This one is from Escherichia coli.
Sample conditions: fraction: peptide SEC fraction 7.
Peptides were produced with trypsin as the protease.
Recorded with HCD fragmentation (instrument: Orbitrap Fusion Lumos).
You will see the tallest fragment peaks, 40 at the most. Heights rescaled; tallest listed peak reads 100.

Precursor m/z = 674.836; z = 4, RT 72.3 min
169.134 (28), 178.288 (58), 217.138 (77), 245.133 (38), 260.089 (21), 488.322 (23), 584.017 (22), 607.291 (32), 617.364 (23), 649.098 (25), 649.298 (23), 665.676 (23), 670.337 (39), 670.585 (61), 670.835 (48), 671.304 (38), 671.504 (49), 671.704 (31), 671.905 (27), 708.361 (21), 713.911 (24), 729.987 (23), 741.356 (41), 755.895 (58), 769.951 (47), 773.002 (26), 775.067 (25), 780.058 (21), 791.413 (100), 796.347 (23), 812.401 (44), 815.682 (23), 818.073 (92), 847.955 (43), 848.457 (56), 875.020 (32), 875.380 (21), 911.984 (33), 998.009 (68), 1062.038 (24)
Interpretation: IMNTNGAGDGALAALLHDITANSYHR, strong, 90%
Modifications: none
Calculated mass: 2695.3136 Da
Intensity explained: 55%
Bond coverage: 9 of 25
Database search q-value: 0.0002
Protein: Guanosine-inosine kinase (gsk, P0AEW8)
Protein positions: 350-375
Neutral mass: 2695.315 Da
Peak annotations:
a2: 217.138
b2: 245.133
y10²⁺: 607.291
y19³⁺: 665.676
precursor-H2O⁴⁺: 670.337
precursor-NH3⁴⁺: 670.585
precursor-NH3⁴⁺ iso1: 670.835
y21³⁺: 708.361
y13²⁺: 755.895
y23³⁺: 780.058
y14²⁺: 791.413
y24³⁺: 818.073
y15²⁺: 847.955
y15²⁺ iso1: 848.457
y17²⁺: 911.984
y19²⁺: 998.009
y21²⁺: 1062.038